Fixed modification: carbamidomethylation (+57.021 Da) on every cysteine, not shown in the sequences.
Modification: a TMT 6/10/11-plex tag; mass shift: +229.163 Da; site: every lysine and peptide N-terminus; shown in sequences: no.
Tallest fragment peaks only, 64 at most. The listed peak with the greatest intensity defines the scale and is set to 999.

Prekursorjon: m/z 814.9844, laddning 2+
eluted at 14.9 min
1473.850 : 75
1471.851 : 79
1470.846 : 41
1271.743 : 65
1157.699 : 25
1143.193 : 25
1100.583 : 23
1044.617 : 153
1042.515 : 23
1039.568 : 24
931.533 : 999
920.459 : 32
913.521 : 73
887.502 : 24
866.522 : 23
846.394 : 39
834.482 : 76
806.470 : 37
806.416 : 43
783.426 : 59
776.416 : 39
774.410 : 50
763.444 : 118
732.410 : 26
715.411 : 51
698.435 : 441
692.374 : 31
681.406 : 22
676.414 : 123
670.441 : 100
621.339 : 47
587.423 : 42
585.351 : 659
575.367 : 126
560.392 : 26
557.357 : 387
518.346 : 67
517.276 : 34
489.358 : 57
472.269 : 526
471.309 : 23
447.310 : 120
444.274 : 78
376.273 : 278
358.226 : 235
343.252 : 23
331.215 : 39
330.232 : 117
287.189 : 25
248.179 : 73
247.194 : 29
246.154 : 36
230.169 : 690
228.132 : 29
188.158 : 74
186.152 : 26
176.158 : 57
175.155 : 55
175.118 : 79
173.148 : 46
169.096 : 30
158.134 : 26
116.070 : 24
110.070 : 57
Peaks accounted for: 230.169 intact tag; 330.232 a1; 358.226 b1; 376.273 y1; 471.309 b2; 489.358 y2; 560.392 y3; 806.470 precursor-NH3²⁺; 1271.743 y9
Assignment: QLQQENVALK, probability 90%
Molecular formula: C66[13C]8H127N17[15N]2O21
Error: -7.4 ppm
Cleavages seen: 5 of 9

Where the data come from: Protease for the digest: trypsin. The experiment used HCD for fragmentation.